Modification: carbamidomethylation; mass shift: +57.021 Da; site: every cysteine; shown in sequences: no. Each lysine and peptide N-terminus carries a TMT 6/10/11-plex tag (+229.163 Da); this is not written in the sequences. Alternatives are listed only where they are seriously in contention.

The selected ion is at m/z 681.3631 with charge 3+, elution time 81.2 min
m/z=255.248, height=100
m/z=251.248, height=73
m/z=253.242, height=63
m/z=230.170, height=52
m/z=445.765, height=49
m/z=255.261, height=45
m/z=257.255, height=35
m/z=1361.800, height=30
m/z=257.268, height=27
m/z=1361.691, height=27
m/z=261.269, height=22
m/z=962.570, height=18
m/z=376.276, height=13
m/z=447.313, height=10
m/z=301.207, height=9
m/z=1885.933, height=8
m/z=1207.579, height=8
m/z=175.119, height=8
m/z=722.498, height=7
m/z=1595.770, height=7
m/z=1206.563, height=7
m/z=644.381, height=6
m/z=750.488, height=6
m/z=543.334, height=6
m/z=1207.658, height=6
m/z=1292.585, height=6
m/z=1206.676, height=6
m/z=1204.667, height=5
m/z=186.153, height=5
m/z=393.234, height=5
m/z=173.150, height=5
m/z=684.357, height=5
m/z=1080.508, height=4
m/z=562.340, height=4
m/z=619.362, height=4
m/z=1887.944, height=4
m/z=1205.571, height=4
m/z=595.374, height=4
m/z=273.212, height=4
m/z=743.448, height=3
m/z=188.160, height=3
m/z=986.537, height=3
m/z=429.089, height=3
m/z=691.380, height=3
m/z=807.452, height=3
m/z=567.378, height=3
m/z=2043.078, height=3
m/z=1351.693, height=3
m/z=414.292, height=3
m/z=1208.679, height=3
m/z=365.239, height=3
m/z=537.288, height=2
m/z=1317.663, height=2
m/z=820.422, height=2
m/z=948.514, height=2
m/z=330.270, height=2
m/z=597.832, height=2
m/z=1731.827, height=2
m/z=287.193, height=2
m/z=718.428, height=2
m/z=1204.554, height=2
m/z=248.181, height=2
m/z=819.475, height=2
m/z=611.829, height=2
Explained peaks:
y1 +K	376.276
y2 +A	447.313
y3 +D	562.340
y4 +E	691.380
y5 +E	820.422
y7 +ME	1080.508
y9 +PD	1292.585
b1 +Y	393.234
b2 +K	750.488
b4 +PD	962.570
b6^2+ +ME	611.829
b7 +E	1351.693
b9 +ED	1595.770
a1	365.239
a2	722.498
tag ion	230.170
Possible sequences:
1) YKPDMEEEDAK [probable, 90%]
Monoisotopic mass: 2041.0646 Da
Mass error: +1.4 ppm
Bond coverage: 8 of 10
Order not shown by the fragments: P3-D4, M5-E6

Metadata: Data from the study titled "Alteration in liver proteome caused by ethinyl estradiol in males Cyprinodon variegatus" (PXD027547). Taxonomy: Cyprinodon variegatus. Sample conditions: run type: fraction series; material: liver; sex: male; TMT mix: 5 ethinyl estradiol 100 ng/L pools and 5 solvent control (DMSO) pools; time: 7 days exposure. Digestion: trypsin. The spectra were recorded on LTQ Orbitrap Elite.